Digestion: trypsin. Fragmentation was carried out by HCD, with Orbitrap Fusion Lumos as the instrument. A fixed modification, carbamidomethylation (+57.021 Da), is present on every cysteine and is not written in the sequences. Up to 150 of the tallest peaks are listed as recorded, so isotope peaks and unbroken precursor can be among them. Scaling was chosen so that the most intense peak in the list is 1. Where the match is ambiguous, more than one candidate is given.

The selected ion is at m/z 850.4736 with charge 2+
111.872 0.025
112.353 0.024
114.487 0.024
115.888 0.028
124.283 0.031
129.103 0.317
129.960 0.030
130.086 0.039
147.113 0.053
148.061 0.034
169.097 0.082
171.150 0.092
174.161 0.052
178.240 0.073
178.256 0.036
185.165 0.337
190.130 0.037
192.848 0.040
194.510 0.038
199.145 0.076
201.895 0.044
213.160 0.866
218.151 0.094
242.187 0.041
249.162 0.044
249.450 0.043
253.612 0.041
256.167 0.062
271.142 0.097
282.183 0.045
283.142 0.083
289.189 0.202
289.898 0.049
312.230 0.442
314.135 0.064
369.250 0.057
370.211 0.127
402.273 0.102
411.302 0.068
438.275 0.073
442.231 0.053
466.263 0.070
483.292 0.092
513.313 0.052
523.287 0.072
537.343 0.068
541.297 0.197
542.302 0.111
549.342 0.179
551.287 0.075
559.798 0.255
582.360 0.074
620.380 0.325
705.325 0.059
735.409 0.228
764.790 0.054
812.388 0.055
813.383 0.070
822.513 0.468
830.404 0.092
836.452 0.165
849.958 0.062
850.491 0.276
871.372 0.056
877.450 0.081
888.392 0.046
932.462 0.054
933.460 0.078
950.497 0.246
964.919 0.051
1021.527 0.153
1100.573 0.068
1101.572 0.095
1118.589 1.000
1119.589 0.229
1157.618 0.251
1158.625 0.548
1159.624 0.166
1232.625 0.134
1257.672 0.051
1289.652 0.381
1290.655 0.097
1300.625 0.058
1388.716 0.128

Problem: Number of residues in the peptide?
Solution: Its length is 17 residues.

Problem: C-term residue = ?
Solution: K, that is, lysine.

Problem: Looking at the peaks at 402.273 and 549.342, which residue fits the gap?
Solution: The peaks are 147.069 apart, matching phenylalanine (F) with residue mass 147.068.

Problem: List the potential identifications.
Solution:
* VIVVGNPANTN[Deamidated]AFIAAK, probability 99%

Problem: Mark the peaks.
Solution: y1-H2O at 129.10; y1-NH3 at 130.09; y1 at 147.11; internal PA at 169.10; internal VV-CO at 171.15; a2 at 185.17; internal VV at 199.15; b2 at 213.16; y2 at 218.15; internal VVG at 256.17; internal VGN at 271.14; internal NPA at 283.14; y3 at 289.19; b3 at 312.23; internal IVVG at 369.25; internal VVGN at 370.21; y4 at 402.27; b4 at 411.30; y5 at 549.34; y11-NH3^2 at 551.29; y11^2 at 559.80; b6 at 582.36; y6 at 620.38; y7 at 735.41; y8 at 836.45; y9 at 950.50; y10 at 1021.53; y11-H2O at 1100.57; y11-NH3 at 1101.57; y11 at 1118.59; y11+i at 1119.59; y12 at 1232.63; y13 at 1289.65; y13+i at 1290.66; y14 at 1388.72

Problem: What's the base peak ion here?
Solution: Ion: y11. m/z: 1118.589. Corresponds to the last 11 residues (PANTNAFIAAK), charge 1+.

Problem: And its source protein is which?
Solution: Malate dehydrogenase, cytoplasmic (mdh-1, Q9UAV5), residues 126 to 142.

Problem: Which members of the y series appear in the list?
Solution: y1, y2, y3, y4, y5, y6, y7, y8, y9, y10, y11, y12, y13 and y14.